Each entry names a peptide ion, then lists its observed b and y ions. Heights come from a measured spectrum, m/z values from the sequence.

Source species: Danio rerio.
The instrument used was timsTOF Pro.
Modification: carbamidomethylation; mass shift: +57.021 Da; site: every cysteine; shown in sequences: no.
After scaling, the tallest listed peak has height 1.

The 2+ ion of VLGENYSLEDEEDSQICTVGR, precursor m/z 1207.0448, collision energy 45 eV
331.209 <0.58> y3+
399.224 <1.00> b4+
592.287 <0.30> y5+
705.371 <0.13> y6+
763.362 <0.43> b7+
876.446 <0.60> b8+
920.462 <0.36> y8+
1005.489 <0.15> b9+

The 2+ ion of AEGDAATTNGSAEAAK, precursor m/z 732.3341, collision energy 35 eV
258.108 <0.61> b3+
289.187 <0.34> y3+
373.135 <0.52> b4+
418.230 <0.73> y4+
444.173 <0.87> b5+
489.267 <0.58> y5+
515.210 <0.73> b6+
576.299 <0.47> y6+
616.257 <0.55> b7+
633.320 <1.00> y7+
747.363 <0.45> y8+
848.411 <0.38> y9+
949.458 <0.43> y10+
1020.496 <0.47> y11+
1091.533 <0.39> y12+
1206.560 <0.12> y13+
1246.518 <0.13> b14+
1263.581 <0.36> y14+

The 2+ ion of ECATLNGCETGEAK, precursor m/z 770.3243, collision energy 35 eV
290.081 <0.59> b2+
361.118 <0.22> b3+
404.214 <0.56> y4+
462.165 <0.61> b4+
505.262 <0.71> y5+
575.249 <0.42> b5+
689.292 <0.42> b6+
746.314 <0.32> b7+
794.335 <0.29> y7+
851.356 <1.00> y8+
965.399 <0.20> y9+
1078.483 <0.37> y10+
1250.568 <0.59> y12+

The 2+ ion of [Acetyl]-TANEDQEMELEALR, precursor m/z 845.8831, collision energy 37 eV
288.203 <0.38> y2+
329.146 <0.46> b3+
359.240 <0.96> y3+
458.188 <0.29> b4+
488.283 <1.00> y4+
573.215 <0.44> b5+
601.367 <1.00> y5+
701.274 <0.17> b6+
730.409 <0.69> y6+
830.316 <0.31> b7+
861.450 <0.27> y7+
990.492 <0.17> y8+
1090.399 <0.33> b9+
1118.551 <0.27> y9+
1233.578 <0.08> y10+
1332.526 <0.16> b11+
1362.621 <0.25> y11+

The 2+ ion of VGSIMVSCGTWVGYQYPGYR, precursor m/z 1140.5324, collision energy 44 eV
338.182 <0.27> y2+
357.213 <0.30> b4+
395.204 <0.28> y3+
488.254 <0.49> b5+
492.257 <0.84> y4+
587.322 <0.82> b6+
655.320 <0.88> y5+
674.354 <0.06> b7+
783.378 <0.42> y6+
834.385 <0.37> b8+
891.406 <0.06> b9+
946.442 <0.28> y7+
992.454 <0.20> b10+
1003.463 <1.00> y8+
1102.532 <0.22> y9+
1178.533 <0.23> b11+
1277.602 <0.34> b12+
1288.611 <0.35> y10+
1446.680 <0.07> y12+
1693.743 <0.07> y14+

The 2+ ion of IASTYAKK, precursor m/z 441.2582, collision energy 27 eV
275.208 <0.18> y2+
346.245 <0.48> y3+
509.308 <0.38> y4+
536.271 <0.10> b5+
607.309 <0.09> b6+
610.356 <0.24> y5+
697.388 <1.00> y6+
735.404 <0.11> b7+
768.425 <0.51> y7+

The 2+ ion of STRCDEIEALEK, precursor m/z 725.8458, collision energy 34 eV
276.155 <0.54> y2+
389.239 <0.56> y3+
460.277 <0.27> y4+
589.319 <1.00> y5+
620.246 <0.55> b5+
702.403 <0.61> y6+
749.288 <0.59> b6+
831.446 <0.54> y7+
862.372 <0.79> b7+
946.473 <0.54> y8+
991.415 <0.35> b8+
1062.452 <0.56> b9+
1106.503 <0.58> y9+
1175.536 <0.32> b10+
1304.579 <0.43> b11+

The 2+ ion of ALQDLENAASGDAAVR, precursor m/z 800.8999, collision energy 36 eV
274.187 <0.56> y2+
313.187 <0.44> b3+
345.224 <0.10> y3+
416.262 <0.65> y4+
428.214 <0.10> b4+
531.289 <0.36> y5+
541.298 <0.14> b5+
588.310 <0.82> y6+
670.341 <0.66> b6+
675.342 <0.75> y7+
746.379 <1.00> y8+
784.384 <0.10> b7+
817.416 <0.92> y9+
855.421 <0.44> b8+
926.458 <0.25> b9+
931.459 <0.89> y10+
1013.490 <0.12> b10+
1060.502 <0.57> y11+
1173.586 <0.35> y12+
1185.538 <0.37> b12+
1256.575 <0.11> b13+
1288.613 <0.33> y13+

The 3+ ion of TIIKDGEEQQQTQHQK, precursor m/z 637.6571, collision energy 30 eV
275.171 <0.61> y2+
321.172 <0.48> y5++
328.223 <0.44> b3+
412.230 <0.76> y3+
443.729 <0.97> b8++
456.318 <0.12> b4+
513.260 <0.49> y8++
540.289 <0.36> y4+
571.345 <0.21> b5+
571.788 <0.48> b10++
577.781 <0.52> y9++
628.366 <0.40> b6+
635.817 <0.45> b11++
641.337 <1.00> y5+
670.813 <0.61> y11++
686.341 <0.10> b12++
728.327 <0.50> y12++
757.409 <0.37> b7+
769.395 <0.42> y6+
792.374 <0.57> y13++
848.916 <0.26> y14++
882.929 <0.09> b15++
886.452 <0.38> b8+
897.454 <0.32> y7+
905.458 <0.49> y15++
1025.512 <0.24> y8+
1142.569 <0.10> b10+
1154.555 <0.65> y9+
1455.646 <0.31> y12+

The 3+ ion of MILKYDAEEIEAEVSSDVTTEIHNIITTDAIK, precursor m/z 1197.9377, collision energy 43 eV
245.132 <0.29> b2+
331.234 <0.28> y3+
358.216 <0.26> b3+
486.311 <0.51> b4+
563.317 <0.85> y10++
648.356 <0.77> y6+
761.440 <0.13> y7+
764.401 <0.46> b6+
785.428 <0.70> y14++
835.438 <0.28> b7+
861.419 <0.55> b15++
988.567 <0.17> y9+
1029.042 <1.00> y19++
1093.563 <0.43> y20++
1193.603 <0.48> y22++

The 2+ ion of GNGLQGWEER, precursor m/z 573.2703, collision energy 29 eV
229.093 <0.21> b3+
304.162 <0.50> y2+
342.177 <0.22> b4+
433.204 <0.47> y3+
470.236 <0.36> b5+
527.257 <0.05> b6+
619.283 <0.49> y4+
676.305 <1.00> y5+
713.337 <0.11> b7+
804.363 <0.90> y6+
842.379 <0.21> b8+
917.448 <0.10> y7+
971.422 <0.05> b9+
974.469 <0.21> y8+

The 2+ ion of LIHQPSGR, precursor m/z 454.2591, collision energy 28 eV
232.140 <0.02> y2+
319.172 <0.04> y3+
364.234 <0.14> b3+
416.225 <1.00> y4+
492.293 <0.05> b4+
544.284 <0.32> y5+
676.378 <0.02> b6+
681.343 <0.34> y6+
794.427 <0.07> y7+